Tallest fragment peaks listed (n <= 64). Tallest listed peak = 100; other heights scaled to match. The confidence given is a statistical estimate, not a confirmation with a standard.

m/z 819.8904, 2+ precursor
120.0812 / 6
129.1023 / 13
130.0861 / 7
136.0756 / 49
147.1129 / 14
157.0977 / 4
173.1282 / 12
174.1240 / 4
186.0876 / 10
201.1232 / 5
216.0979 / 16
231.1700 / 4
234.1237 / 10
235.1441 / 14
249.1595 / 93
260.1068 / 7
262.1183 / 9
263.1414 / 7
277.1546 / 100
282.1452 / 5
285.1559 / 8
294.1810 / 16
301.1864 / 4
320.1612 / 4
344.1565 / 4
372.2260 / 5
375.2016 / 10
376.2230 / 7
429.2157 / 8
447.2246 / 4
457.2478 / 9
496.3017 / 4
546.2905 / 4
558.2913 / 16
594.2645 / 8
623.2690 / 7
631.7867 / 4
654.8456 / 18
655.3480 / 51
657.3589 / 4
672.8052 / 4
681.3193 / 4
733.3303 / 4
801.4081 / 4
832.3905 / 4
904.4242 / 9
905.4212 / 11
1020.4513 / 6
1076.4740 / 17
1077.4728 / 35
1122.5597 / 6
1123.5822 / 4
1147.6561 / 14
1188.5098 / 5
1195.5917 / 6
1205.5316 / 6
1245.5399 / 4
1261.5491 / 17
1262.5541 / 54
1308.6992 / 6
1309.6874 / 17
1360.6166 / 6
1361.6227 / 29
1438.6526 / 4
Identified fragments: 147.1129 (y1) | 372.2260 (y4) | 733.3303 (y7) | 832.3905 (y8) | 1438.6526 (y14) | 201.1232 (b2) | 129.1023 (y1-H2O) | 130.0861 (y1-NH3) | 173.1282 (a2) | 136.0756 (immonium Y)
Peptide call: TVGEGYSIVMDN(deam)GPAK 0.35

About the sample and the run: Taxonomy: Psylliodes chrysocephalus. Sample details: material: whole body, adult females (pool of 4). Cleavage enzyme: trypsin. These are HCD spectra acquired on Q Exactive.